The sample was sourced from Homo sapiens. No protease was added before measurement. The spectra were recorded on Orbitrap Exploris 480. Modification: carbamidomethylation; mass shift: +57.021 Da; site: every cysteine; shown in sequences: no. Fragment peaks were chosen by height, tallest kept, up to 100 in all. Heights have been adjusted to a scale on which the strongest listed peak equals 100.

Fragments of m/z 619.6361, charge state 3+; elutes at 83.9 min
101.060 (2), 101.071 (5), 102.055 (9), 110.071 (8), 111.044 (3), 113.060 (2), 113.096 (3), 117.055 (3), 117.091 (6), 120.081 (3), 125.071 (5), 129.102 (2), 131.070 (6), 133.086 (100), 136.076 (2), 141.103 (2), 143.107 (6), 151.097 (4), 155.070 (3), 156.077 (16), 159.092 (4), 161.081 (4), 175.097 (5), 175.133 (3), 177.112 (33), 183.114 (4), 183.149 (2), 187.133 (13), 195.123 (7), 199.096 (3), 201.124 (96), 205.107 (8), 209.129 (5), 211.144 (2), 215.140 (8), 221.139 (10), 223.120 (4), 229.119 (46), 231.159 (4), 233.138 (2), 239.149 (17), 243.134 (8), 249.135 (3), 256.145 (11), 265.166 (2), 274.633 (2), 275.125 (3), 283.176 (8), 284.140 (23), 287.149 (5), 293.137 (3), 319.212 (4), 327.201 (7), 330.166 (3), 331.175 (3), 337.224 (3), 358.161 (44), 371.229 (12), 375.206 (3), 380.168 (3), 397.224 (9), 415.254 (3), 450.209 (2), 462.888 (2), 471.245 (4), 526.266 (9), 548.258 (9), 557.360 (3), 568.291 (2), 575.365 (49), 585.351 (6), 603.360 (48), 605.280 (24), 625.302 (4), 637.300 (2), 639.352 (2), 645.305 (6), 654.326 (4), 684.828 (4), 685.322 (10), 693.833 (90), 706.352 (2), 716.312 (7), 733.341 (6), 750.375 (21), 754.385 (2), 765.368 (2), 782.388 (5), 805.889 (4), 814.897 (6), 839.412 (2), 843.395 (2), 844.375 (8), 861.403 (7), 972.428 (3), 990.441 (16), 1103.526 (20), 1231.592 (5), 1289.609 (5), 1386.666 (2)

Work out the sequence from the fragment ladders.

For precursor m/z 619.6361 and charge 3+: neutral mass 1855.886 Da.

Beginning at water plus a proton (19.018), read the y ions from the C-terminus:
y1 156.077: +137.059 = H
y2 293.137: +137.060 = H
y3 380.168: +87.031 = S
y5 548.258: +168.090 = a gap that fits A + P (order open)
y6 605.280: +57.022 = G
y7 733.341: +128.061 = Q
y8 861.403: +128.062 = Q
y9 990.441: +129.038 = E
y10 1103.526: +113.085 = L/I
y11 1289.609: +186.083 = W
y12 1386.666: +97.057 = P
Interval from the last y ion to the full peptide (MH+): 470.23 = residues left unassigned

The b series goes from the N-terminus, and its starting value is a proton (1.007):
b2 229.119: +228.112 = a gap that fits D + L/I, or E + V, or M + P (order open)
b3 358.161: +129.042 = E
b4 471.245: +113.084 = L/I
b6 754.385: +283.140 = a gap that fits P + W (order open)

Together the steps give [228.112]ELPWLEQQG[168.090]SHH, with each open stretch written as its mass. I and L are not distinguished.

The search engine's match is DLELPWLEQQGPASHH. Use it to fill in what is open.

Gap 228.112 -> DL (228.111)
Gap 168.090 -> PA (168.090)
Its calculated mass is 1855.885 Da, and the precursor gives 1855.886.

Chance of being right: 99%
Fragment annotation: 101.071 is immonium Q, 102.055 is immonium E, 110.071 is immonium H, 156.077 is y1, 159.092 is immonium W, 183.149 is LP-CO internal, 201.124 is a2, 211.144 is LP internal, 215.140 is LE-CO internal, 229.119 is b2, 243.134 is LE internal, 256.145 is PW-CO internal, 274.633 is y5^2+, 275.125 is y2-H2O, 284.140 is PW internal, 293.137 is y2, 330.166 is a3, 358.161 is b3, 380.168 is y3, 397.224 is LPW internal, 471.245 is b4, 526.266 is ELPW internal, 548.258 is y5, 605.280 is y6, 645.305 is y11^2+, 654.326 is PWLEQ internal, 684.828 is y12-H2O^2+, 685.322 is y12-NH3^2+, 693.833 is y12^2+, 716.312 is y7-NH3, 733.341 is y7, 750.375 is y13^2+, 754.385 is b6, 782.388 is PWLEQQ internal, 805.889 is y14-H2O^2+, 814.897 is y14^2+, 843.395 is y8-H2O, 844.375 is y8-NH3, 861.403 is y8, 972.428 is y9-H2O, 990.441 is y9, 1103.526 is y10, 1289.609 is y11, 1386.666 is y12